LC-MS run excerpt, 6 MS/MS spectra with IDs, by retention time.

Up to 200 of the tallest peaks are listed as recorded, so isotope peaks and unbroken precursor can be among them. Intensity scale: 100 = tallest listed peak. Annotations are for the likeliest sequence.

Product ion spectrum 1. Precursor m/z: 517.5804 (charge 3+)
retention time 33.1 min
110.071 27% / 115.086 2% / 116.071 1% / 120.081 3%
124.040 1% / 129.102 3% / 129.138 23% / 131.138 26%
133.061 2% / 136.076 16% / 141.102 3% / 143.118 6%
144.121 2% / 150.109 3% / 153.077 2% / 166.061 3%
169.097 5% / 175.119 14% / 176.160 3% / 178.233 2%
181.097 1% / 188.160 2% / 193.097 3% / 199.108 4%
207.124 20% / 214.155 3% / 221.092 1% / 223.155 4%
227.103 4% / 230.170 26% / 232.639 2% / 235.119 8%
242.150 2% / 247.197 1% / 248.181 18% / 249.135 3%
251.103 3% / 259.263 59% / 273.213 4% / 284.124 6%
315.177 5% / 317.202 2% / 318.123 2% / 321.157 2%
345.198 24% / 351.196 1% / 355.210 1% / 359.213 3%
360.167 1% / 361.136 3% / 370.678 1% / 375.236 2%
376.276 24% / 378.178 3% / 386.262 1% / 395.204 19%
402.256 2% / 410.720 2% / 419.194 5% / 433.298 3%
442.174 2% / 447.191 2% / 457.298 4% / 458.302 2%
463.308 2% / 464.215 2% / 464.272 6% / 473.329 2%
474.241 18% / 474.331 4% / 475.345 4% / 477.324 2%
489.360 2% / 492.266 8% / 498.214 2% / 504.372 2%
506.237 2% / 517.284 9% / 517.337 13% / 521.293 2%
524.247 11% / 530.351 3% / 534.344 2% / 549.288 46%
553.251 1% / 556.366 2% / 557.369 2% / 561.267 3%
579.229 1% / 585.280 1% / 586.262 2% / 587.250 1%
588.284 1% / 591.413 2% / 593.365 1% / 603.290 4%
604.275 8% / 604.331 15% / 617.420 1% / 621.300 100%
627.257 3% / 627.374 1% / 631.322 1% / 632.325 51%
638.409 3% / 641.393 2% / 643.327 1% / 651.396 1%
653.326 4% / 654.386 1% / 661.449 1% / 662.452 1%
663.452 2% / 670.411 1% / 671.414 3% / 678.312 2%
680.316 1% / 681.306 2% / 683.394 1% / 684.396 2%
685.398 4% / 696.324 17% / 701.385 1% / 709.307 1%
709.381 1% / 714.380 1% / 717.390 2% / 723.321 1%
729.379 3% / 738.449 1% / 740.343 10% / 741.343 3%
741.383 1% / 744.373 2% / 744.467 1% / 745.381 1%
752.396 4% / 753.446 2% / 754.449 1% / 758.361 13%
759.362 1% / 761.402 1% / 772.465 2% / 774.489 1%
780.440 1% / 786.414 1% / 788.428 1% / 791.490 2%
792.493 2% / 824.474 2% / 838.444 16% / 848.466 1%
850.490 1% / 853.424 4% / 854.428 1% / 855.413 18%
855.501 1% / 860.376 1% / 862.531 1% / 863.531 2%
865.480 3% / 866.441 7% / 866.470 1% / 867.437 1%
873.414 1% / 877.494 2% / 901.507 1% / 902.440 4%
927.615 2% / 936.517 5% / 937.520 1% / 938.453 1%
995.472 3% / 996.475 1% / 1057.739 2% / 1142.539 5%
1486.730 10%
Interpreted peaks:
y5	621.300
b4-CH4SO	632.325
b3	549.288
imm H	110.071
reporter ion	131.138
intact tag	230.170
b1	345.198
reporter ion	129.138
int(PH-CO)	207.124
y3	395.204
y7	855.413
b4	696.324
imm Y	136.076
y1	175.119
y6	758.361
y4	524.247
y6-H2O	740.343
y5-NH3	604.275
int(PH)	235.119
b2	492.266
b6-CH4SO	866.441
a2	464.272
int(PEG)	284.124
y10-CH4SO	1142.539
int(PE)	227.103
int(PE-CO)	199.108
y5-H2O	603.290
imm F	120.081
y3-NH3	378.178
int(GY-CO)	193.097
y9-CH4SO	995.472
b5-CH4SO	729.379
y6-H2O isotope	741.343
int(PEGY)	447.191
a1	317.202
a3	521.293
int(PHPEGY)	681.306
y2-NH3	321.157
y4-H2O	506.237
b4-H2O	678.312
int(GY)	221.092
y6-H2O++	370.678
y8-CH4SO	938.453
y9-CH4SO isotope	996.475
y6 isotope	759.362
b6-CH4SO isotope	867.437
Interpretation: [TMT6plex]-N[Deamidated]FGM[Oxidation]PHPEGYR
How sure: near certain

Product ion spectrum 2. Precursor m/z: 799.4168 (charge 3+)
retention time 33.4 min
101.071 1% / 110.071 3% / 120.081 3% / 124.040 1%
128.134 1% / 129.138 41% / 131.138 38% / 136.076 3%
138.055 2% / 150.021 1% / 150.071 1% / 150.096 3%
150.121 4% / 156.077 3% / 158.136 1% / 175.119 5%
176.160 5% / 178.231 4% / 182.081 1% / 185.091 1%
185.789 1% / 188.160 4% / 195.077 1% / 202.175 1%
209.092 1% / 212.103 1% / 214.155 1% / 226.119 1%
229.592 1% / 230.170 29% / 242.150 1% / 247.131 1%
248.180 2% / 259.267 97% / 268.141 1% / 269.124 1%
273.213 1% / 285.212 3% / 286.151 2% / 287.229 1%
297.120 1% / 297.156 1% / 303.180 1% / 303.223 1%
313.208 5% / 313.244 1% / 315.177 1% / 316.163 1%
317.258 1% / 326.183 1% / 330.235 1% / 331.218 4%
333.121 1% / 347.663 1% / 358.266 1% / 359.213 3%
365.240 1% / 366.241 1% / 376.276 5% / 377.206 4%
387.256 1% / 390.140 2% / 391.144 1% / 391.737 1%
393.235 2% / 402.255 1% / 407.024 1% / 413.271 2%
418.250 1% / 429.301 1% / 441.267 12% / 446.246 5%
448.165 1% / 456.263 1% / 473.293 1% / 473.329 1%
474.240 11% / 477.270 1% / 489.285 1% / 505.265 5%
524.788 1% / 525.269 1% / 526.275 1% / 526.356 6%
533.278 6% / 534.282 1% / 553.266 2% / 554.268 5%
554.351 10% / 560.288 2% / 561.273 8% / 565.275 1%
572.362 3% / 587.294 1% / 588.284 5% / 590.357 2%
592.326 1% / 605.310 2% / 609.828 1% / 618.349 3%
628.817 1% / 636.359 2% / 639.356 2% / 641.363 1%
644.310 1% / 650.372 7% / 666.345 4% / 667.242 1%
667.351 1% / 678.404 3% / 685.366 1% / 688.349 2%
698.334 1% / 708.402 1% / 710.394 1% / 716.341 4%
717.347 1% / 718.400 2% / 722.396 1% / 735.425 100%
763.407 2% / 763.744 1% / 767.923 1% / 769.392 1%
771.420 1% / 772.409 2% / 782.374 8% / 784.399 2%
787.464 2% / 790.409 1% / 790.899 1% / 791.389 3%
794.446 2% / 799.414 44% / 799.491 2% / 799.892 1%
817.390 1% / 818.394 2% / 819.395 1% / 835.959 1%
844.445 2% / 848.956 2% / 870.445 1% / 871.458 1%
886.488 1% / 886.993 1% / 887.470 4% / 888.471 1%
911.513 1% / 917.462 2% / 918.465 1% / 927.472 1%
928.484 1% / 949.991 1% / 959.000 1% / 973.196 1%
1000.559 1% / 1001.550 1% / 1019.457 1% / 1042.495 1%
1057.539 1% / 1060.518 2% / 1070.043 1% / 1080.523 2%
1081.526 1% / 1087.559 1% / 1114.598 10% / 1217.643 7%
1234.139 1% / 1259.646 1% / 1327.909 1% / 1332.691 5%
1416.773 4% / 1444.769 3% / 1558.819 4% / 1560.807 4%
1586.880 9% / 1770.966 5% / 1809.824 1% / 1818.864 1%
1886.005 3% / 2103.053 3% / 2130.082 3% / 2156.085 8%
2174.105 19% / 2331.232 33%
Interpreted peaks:
reporter ion	129.138
reporter ion	131.138
intact tag	230.170
y9	1114.598
y11	1586.880
b3	561.273
b7-CH4SO	1217.643
a3	533.278
y1	175.119
b2	446.246
y13-CH4SO	1770.966
y7	887.470
b1	331.218
b10-CH4SO	1558.819
y14-CH4SO	1886.005
b9-CH4SO	1444.769
y2-NH3	286.151
y8	1000.559
a1	303.223
y2	303.180
a2	418.250
imm Q	101.071
y7-NH3	870.445
y12-NH3++	835.959
reporter ion	128.134
b4-CH4SO	644.310
y7 isotope	888.471
a3 isotope	534.282
Interpretation: [TMT6plex]-TDDM[Oxidation]TK[TMT6plex]DNINQQTLQR at M+1
How sure: very likely

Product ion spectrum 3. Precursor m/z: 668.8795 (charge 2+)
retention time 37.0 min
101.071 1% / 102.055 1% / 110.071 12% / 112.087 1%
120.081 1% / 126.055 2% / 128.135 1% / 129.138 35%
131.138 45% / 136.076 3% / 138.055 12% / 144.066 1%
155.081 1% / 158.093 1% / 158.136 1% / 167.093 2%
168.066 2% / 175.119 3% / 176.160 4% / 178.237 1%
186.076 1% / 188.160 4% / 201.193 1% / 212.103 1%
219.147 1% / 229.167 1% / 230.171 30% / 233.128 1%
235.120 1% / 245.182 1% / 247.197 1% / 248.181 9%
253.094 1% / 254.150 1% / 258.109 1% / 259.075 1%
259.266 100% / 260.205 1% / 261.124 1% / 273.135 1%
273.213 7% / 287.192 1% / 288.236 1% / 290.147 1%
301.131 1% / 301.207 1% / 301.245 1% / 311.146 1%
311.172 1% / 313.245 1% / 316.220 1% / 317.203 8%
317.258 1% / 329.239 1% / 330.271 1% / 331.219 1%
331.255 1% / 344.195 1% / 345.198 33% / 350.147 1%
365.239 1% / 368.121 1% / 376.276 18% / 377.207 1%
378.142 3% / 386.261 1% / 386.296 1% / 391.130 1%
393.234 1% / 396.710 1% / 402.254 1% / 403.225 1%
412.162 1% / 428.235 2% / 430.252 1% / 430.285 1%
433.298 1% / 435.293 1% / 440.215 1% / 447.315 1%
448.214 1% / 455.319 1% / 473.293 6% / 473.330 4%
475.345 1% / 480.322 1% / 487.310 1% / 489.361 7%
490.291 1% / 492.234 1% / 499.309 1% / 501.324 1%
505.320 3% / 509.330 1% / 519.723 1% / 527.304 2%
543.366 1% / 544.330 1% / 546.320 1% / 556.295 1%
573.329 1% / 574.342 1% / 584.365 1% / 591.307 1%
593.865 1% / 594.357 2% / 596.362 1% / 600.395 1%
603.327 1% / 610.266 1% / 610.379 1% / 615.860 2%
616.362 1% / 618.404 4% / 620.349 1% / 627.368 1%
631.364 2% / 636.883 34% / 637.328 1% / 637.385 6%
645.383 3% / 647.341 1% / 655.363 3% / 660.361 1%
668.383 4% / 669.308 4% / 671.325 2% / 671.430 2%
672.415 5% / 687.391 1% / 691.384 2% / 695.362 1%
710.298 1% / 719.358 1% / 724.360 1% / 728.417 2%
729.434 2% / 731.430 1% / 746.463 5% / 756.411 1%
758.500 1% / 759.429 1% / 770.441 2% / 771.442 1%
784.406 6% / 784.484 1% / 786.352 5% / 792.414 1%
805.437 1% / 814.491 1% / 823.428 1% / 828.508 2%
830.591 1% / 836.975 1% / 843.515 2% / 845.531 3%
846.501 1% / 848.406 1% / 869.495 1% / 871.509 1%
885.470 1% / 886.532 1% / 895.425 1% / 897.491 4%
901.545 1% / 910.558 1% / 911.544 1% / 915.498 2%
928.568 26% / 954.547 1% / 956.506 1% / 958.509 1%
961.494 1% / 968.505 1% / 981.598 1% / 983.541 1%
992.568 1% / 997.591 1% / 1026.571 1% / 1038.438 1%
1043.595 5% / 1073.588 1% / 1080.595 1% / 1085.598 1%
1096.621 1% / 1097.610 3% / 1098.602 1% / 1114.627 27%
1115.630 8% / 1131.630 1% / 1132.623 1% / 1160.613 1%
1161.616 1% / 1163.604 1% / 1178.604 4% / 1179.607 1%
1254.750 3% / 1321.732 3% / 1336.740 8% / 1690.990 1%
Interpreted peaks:
reporter ion	131.138
reporter ion	129.138
precursor-CH4SO++	636.883
b1	345.198
intact tag	230.171
y6-CH4SO	928.568
y1	376.276
a1	317.203
y2	489.361
b5-CH4SO	784.406
precursor-CH4SO++ isotope	637.385
y4	746.463
y3	618.404
b6-CH4SO	897.491
y5	845.531
b4-CH4SO	655.363
b2-CH4SO	428.235
b3-CH4SO	527.304
y4-NH3	729.434
y5-NH3	828.508
b2	492.234
y6	992.568
reporter ion	128.135
y3-H2O	600.395
b6	961.494
imm Q	101.071
b4	719.358
imm E	102.055
b5	848.406
b3	591.307
Interpretation: [TMT6plex]-N[Deamidated]M[Oxidation]VQELK[TMT6plex]
How sure: near certain

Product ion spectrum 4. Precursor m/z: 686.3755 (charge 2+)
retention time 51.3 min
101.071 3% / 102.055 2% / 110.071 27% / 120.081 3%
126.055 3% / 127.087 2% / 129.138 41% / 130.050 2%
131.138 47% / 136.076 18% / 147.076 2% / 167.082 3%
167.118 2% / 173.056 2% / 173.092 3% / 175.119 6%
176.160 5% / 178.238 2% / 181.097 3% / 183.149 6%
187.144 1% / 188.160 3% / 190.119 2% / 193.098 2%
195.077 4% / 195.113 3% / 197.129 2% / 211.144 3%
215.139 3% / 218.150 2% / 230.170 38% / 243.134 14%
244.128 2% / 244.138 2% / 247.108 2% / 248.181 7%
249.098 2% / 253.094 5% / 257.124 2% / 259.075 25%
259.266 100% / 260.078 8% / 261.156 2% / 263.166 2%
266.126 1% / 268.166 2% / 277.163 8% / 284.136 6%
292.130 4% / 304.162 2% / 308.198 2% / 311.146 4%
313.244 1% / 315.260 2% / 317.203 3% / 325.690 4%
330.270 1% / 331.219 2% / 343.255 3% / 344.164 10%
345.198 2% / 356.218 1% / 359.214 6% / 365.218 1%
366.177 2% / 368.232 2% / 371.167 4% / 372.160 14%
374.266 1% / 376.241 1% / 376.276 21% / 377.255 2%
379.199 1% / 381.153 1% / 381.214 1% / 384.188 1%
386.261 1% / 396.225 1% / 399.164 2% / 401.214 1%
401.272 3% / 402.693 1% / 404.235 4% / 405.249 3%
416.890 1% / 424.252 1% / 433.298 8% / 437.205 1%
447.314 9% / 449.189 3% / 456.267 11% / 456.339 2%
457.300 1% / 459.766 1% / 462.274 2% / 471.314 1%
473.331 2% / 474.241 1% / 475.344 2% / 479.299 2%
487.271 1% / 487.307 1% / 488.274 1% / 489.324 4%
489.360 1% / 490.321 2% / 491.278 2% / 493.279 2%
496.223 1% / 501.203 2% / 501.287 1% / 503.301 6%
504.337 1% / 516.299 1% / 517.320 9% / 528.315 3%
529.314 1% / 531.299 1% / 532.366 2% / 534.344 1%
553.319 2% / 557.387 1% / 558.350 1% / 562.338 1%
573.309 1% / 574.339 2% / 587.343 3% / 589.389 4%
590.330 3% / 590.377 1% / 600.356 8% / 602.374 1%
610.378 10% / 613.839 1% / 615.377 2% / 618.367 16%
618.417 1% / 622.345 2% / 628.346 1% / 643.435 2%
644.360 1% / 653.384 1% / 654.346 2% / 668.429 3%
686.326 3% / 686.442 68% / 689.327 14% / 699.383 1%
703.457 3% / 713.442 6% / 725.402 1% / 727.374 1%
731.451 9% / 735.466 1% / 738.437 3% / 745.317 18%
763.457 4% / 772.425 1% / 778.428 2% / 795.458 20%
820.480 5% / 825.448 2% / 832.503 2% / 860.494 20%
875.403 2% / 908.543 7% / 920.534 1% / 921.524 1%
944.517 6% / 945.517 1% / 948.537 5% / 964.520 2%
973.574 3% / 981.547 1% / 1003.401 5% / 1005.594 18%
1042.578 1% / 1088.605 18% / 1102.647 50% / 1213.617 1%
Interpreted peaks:
reporter ion	131.138
reporter ion	129.138
intact tag	230.170
imm H	110.071
b6	860.494
b8	1088.605
b4	618.367
b5	731.451
b3	517.320
b4-H2O	600.356
y2	284.136
b5-H2O	713.442
a3	489.324
b2	404.235
b7	973.574
a5	703.457
b1	317.203
imm Q	101.071
y1	147.076
y3	399.164
imm E	102.055
a6	832.503
a2	376.241
y2-H2O	266.126
y3-H2O	381.153
Interpretation: [TMT6plex]-SSITIELN[Deamidated]HQ
How sure: very likely

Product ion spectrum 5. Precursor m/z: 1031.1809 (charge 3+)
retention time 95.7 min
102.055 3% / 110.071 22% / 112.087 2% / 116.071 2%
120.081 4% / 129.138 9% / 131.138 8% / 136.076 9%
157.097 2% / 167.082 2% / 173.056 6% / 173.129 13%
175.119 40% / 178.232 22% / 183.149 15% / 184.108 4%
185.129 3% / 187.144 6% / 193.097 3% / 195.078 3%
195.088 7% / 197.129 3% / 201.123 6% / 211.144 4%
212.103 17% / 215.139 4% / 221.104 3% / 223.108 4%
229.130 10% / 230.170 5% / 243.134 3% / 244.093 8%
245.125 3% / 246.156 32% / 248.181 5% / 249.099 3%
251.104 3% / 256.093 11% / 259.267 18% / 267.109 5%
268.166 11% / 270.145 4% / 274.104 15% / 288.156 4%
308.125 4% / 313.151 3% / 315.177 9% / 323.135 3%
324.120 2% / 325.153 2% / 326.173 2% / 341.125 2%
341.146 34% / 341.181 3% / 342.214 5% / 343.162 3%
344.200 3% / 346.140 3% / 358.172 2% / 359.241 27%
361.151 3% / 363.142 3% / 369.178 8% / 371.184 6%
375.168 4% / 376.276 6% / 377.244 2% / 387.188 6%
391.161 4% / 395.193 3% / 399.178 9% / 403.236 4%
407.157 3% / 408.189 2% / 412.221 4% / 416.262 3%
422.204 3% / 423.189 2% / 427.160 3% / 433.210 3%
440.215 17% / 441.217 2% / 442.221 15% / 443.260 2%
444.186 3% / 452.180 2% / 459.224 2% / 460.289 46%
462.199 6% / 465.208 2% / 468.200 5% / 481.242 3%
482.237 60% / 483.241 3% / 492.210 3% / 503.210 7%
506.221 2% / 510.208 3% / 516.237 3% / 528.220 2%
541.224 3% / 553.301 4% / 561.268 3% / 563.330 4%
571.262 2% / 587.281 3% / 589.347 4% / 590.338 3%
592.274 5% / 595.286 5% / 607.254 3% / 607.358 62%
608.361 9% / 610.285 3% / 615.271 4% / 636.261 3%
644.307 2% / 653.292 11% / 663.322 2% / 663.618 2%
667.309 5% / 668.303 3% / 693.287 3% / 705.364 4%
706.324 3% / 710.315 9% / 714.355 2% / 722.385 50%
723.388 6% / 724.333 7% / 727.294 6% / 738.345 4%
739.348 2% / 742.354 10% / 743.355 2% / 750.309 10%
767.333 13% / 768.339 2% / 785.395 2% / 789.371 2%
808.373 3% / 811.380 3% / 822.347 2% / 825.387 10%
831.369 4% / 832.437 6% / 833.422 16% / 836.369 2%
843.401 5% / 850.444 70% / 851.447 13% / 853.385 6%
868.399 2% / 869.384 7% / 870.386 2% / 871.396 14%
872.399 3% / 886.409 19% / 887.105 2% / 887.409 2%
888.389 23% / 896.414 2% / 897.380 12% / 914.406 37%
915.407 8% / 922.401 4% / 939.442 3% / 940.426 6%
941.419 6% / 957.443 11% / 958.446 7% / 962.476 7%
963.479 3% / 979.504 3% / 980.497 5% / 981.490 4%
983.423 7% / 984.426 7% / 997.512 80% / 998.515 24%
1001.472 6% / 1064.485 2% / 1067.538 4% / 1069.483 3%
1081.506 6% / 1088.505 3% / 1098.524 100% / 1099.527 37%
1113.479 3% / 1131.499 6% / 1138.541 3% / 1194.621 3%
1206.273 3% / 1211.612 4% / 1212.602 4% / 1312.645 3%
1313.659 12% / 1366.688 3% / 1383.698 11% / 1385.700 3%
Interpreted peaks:
y10	1098.524
y4	482.237
y1	175.119
y10 isotope	1099.527
int(EPN)	341.146
y8	888.389
int(PNEV)	440.215
a2	173.129
y13	1383.698
int(PIG)	268.166
b8-H2O	825.387
reporter ion	129.138
imm Y	136.076
reporter ion	131.138
int(ADG)	244.093
b2	201.123
y10-NH3	1081.506
y9	1001.472
b8	843.401
int(SYG)	308.125
y11	1211.612
b3	288.156
b3-H2O	270.145
int(PNEVI)	553.301
y7	831.369
b4-H2O	433.210
y12	1312.645
int(GYAD)	407.157
y2-NH3	245.125
b11-H2O	1138.541
y6	668.303
int(NEV)	343.162
imm E	102.055
int(EPN-H2O)	323.135
b6-H2O	561.268
y4 isotope	483.241
imm R-NH3	112.087
y3-NH3	408.189
y4-NH3	465.208
int(NEV-H2O)	325.153
int(PNEV) isotope	441.217
Interpretation: TVSYGATYIAEPNEVIATLPIGYADGYSR
How sure: very likely

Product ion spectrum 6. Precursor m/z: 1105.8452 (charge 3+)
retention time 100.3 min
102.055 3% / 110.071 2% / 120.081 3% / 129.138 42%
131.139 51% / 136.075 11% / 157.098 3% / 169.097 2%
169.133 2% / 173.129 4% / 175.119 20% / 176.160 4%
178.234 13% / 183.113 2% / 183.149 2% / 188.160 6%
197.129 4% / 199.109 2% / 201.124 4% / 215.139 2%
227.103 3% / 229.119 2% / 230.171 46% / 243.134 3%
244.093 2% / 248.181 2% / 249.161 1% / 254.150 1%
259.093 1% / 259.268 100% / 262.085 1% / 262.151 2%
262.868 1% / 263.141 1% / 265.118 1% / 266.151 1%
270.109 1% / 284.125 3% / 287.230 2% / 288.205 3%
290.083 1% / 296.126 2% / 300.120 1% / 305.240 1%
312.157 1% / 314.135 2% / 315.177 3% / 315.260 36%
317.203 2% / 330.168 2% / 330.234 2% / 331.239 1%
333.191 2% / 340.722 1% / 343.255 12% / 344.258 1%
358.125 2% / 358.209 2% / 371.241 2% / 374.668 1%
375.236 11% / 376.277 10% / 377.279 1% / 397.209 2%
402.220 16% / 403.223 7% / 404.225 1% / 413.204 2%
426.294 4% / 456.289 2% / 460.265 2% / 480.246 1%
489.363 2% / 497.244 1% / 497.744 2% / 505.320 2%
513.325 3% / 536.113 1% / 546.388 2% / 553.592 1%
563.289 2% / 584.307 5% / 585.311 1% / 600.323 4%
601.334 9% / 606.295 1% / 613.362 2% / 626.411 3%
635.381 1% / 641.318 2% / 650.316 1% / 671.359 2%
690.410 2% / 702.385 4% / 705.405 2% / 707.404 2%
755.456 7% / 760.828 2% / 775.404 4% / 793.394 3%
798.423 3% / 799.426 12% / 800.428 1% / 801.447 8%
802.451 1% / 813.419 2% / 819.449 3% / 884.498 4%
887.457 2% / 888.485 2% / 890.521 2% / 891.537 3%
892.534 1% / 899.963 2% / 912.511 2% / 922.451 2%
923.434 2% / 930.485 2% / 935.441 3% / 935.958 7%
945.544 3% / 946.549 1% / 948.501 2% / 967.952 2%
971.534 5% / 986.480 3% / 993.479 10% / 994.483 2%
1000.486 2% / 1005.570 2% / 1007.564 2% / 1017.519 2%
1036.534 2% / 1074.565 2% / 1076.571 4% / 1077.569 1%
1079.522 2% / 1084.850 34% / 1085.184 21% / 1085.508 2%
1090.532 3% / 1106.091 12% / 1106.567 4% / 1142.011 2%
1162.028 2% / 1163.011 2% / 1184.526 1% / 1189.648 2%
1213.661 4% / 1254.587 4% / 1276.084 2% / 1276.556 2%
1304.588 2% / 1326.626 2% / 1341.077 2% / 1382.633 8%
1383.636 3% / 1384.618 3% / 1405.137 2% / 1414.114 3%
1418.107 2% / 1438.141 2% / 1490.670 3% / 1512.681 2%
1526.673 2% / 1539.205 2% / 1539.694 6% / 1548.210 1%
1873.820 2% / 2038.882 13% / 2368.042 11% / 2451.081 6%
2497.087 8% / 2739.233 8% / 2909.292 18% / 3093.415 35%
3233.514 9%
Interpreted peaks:
reporter ion	131.139
intact tag	230.171
reporter ion	129.138
a1	315.260
y1	175.119
y24-CH4SO	2909.292
y16	2038.882
b1	343.255
y3	375.236
y19	2368.042
imm Y	136.075
y5	601.334
y20	2497.087
y7	801.447
y11	1382.633
y22	2739.233
b5-CH4SO	755.456
b18-CH4SO	2451.081
y5-NH3	584.307
b7-CH4SO	971.534
b6-CH4SO	884.498
b9-CH4SO	1213.661
b2-CH4SO	426.294
y6	702.385
b5	819.449
imm E	102.055
y11 isotope	1383.636
y9	1090.532
b3-CH4SO	513.325
b4-CH4SO	626.411
y2	288.205
b7-H2O	1017.519
int(PES)	314.135
b4	690.410
b6	948.501
int(PES-H2O)	296.126
y3-NH3	358.209
y8	930.485
int(SLE)	330.168
int(SLE-H2O)	312.157
y7 isotope	802.451
y5-NH3 isotope	585.311
y19++	1184.526
b1 isotope	344.258
Interpretation: [TMT6plex]-IM[Oxidation]SLEESLEYLNEDEYC[Carbamidomethyl]EVTPESIR with a sodium ion in place of a proton (+21.982 Da) (unlocalised)
How sure: very likely

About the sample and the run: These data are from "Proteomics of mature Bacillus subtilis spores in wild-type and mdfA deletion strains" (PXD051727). The sample was obtained from Bacillus subtilis PY79. Conditions of this sample: strain: PY79; material: mature spores; extract: high pH reversed-phase peptide fraction; fraction: 2. The protease here was trypsin. These spectra were measured on Orbitrap Fusion.